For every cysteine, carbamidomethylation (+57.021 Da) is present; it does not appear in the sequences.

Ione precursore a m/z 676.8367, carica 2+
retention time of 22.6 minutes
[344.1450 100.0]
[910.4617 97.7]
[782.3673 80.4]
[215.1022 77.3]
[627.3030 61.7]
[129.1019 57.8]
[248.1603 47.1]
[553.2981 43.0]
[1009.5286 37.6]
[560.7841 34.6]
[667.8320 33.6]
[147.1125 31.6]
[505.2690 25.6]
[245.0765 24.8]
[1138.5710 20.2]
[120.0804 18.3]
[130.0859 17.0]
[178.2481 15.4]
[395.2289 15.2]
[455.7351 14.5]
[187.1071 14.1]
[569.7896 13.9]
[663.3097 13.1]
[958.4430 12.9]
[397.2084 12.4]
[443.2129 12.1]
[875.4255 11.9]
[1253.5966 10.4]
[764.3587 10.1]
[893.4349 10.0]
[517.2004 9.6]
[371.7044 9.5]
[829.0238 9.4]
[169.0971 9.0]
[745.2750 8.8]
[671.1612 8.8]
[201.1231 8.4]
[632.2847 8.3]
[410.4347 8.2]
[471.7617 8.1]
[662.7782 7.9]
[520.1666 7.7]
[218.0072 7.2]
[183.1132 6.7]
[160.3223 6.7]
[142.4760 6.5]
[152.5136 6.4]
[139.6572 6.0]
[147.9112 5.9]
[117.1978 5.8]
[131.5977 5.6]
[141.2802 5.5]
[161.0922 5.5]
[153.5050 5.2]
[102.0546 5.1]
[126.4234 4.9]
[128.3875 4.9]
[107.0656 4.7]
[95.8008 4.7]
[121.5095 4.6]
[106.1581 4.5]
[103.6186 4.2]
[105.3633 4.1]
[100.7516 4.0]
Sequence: VDEVKNDGTFTK [99%]
Modified residues: none
Formula: C58H93N15O22
Mass error: -2.3 ppm
Cleavages seen: 9 of 11
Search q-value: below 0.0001
Measured neutral mass: 1351.659 Da
Order not fixed by the main ion series: N6-D7, G8-T9
Interpreted peaks:
* 102.0546 = E immonium
* 120.0804 = F immonium
* 129.1019 = y1-H2O
* 130.0859 = y1-NH3
* 147.1125 = y1
* 187.1071 = a2
* 215.1022 = b2
* 245.0765 = internal DE
* 248.1603 = y2
* 344.1450 = b3
* 395.2289 = y3
* 443.2129 = b4
* 455.7351 = y8 2+
* 505.2690 = y9 2+
* 553.2981 = y5
* 560.7841 = y10-H2O 2+
* 569.7896 = y10 2+
* 627.3030 = y11 2+
* 667.8320 = precursor-H2O 2+
* 764.3587 = y7-H2O
* 782.3673 = y7
* 893.4349 = y8-NH3
* 910.4617 = y8
* 958.4430 = b9
* 1009.5286 = y9
* 1138.5710 = y10
* 1253.5966 = y11

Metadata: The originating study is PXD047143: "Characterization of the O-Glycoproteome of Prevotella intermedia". In terms of species, the sample is from Prevotella intermedia ATCC 25611 = DSM 20706. The peptides result from digestion with trypsin. These spectra were measured on Orbitrap Fusion Lumos.